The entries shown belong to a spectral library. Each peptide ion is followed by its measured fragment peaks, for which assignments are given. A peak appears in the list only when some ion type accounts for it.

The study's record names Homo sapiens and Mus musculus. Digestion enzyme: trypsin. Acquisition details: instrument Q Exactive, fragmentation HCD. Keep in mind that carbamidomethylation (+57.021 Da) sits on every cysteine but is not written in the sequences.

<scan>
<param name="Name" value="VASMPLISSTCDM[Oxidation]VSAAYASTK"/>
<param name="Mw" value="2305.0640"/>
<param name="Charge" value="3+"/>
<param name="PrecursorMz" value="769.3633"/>
<mzs>129.102 130.086 133.043 136.076 143.118 147.113 159.092 171.113 240.134 248.161 258.145 324.229 335.193 371.177 406.229 423.101 569.296 640.332 694.395 711.371 798.402 897.468 1159.532 1319.575</mzs>
<intensities>472 207 228 784 394 571 130 516 529 180 883 279 352 168 326 112 311 268 98 367 999 300 138 95</intensities>
<label>"y1-H2O" "y1-NH3" "Imm-C(cam)" "Imm-Y" "a2" "y1" "y3-H2O++" "b2" "b3-H2O" "y2" "b3" "PLI internal" "y3" "b4-H2O" "y4" "CDM[Oxidation] internal" "y5" "y6" "b7-H2O" "y7" "y8" "y9" "y11" "y12"</label>
</scan>
Reliability: confident

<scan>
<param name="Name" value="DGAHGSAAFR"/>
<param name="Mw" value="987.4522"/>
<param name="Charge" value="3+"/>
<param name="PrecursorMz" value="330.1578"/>
<mzs>110.071 112.087 120.081 158.092 175.119 322.187 373.191 393.224 464.262 507.196 608.315</mzs>
<intensities>273 55 134 225 999 440 149 271 72 38 180</intensities>
<label>"Imm-H" "Imm-R-NH3" "Imm-F" "y1-NH3" "y1" "y2" "y7++" "y3" "y4" "b6-H2O" "y6"</label>
</scan>
Reliability: confident

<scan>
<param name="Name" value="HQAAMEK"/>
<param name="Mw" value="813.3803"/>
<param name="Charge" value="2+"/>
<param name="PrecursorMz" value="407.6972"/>
<mzs>101.071 101.108 102.055 104.053 110.071 129.102 130.086 147.113 248.113 249.099 258.145 266.125 271.141 274.124 276.158 319.152 337.161 389.183 390.174 478.233 539.240 549.271 659.320 660.302 668.281 677.333</mzs>
<intensities>28 25 58 174 624 736 420 999 24 89 168 192 44 35 104 48 55 87 99 39 100 90 36 63 45 71</intensities>
<label>"Imm-Q" "Imm-K" "Imm-E" "Imm-M" "Imm-H" "y1-H2O" "y1-NH3" "y1" "b2-H2O" "b2-NH3" "y2-H2O" "b2" "QAA internal" "AAM internal" "y2" "b3-H2O" "b3" "y3-H2O" "y3-NH3" "y4" "b5" "y5" "y6-H2O" "y6-NH3" "b6" "y6"</label>
</scan>
Reliability: confident